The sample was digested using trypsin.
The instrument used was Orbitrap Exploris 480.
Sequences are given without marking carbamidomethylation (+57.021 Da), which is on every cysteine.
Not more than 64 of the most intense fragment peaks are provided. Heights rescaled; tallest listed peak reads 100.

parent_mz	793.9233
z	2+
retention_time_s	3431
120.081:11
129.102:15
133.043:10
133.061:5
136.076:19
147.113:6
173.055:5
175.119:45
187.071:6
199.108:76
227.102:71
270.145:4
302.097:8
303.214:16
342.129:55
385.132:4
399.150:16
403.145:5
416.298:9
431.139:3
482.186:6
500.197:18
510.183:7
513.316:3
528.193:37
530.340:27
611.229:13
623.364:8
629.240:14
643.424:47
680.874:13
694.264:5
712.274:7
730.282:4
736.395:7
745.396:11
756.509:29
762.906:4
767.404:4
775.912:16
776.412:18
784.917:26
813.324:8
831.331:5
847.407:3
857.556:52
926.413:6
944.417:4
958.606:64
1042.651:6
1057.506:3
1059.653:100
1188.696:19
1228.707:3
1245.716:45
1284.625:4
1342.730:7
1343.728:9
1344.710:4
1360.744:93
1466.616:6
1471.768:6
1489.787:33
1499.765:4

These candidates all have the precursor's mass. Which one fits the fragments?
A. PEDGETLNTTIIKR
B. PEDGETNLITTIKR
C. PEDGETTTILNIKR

Candidate C: PEDGETTTILNIKR. Match counts for b and y ions: 19 for A, 19 for B and 26 for C.

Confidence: firm, 99%
Explained peaks: 173.055 = int DG; 175.119 = y1+; 187.071 = int GE; 199.108 = a2+; 227.102 = b2+; 302.097 = int EDG; 303.214 = y2+; 342.129 = b3+; 399.150 = b4+; 403.145 = int DGET; 416.298 = y3+; 431.139 = int EDGE; 500.197 = a5+; 510.183 = b5-H2O+; 513.316 = y4-NH3+; 528.193 = b5+; 530.340 = y4+; 611.229 = b6-H2O+; 623.364 = y11++; 629.240 = b6+; 643.424 = y5+; 680.874 = y12++; 712.274 = b7-H2O+; 730.282 = b7+; 736.395 = y13-H2O++; 745.396 = y13++; 756.509 = y6+; 784.917 = p-H2O++; 813.324 = b8-H2O+; 831.331 = b8+; 857.556 = y7+; 926.413 = b9-H2O+; 944.417 = b9+; 958.606 = y8+; 1057.506 = b10+; 1059.653 = y9+; 1188.696 = y10+; 1245.716 = y11+; 1284.625 = b12+; 1342.730 = y12-H2O+; 1343.728 = y12-H2O+ iso1; 1360.744 = y12+; 1471.768 = y13-H2O+; 1489.787 = y13+